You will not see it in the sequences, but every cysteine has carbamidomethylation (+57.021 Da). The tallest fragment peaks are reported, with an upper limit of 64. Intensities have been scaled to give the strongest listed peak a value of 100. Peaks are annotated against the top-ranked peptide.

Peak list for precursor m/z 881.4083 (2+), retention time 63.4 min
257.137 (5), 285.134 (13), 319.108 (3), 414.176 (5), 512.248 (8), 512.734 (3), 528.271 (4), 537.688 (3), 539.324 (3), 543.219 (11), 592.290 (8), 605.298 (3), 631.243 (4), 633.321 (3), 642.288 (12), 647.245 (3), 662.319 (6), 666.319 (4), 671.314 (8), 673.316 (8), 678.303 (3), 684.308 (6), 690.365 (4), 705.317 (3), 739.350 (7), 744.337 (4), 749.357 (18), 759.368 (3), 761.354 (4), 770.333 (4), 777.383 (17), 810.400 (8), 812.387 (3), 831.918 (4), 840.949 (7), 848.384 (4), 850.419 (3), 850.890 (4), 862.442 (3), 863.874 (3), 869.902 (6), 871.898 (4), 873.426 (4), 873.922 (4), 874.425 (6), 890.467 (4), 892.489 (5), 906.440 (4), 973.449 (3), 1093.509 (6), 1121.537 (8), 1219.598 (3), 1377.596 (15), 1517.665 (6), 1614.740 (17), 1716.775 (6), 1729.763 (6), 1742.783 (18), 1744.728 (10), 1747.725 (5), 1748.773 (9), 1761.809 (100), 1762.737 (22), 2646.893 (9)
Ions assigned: 257.137 = a2 | 285.134 = b2 | 414.176 = b3 | 543.219 = b4 | 592.290 = y6 | 642.288 = b5 | 810.400 = y8 | 973.449 = y9 | 1219.598 = y11 | 1614.740 = y14 | 1761.809 = precursor
Rank 1: FHEEVFYAFDTATGK
Reliability: 99%
PTMs: none | Elemental formula: C83H112N18O25 | Matched intensity: 36% | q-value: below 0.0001 | Measured neutral mass: 1760.802 Da | Residues whose order the peaks leave open: A8-F9, D10-K15

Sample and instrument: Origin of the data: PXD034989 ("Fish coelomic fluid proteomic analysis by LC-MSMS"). Protein digestion was performed with trypsin. For these measurements the instrument was timsTOF Pro.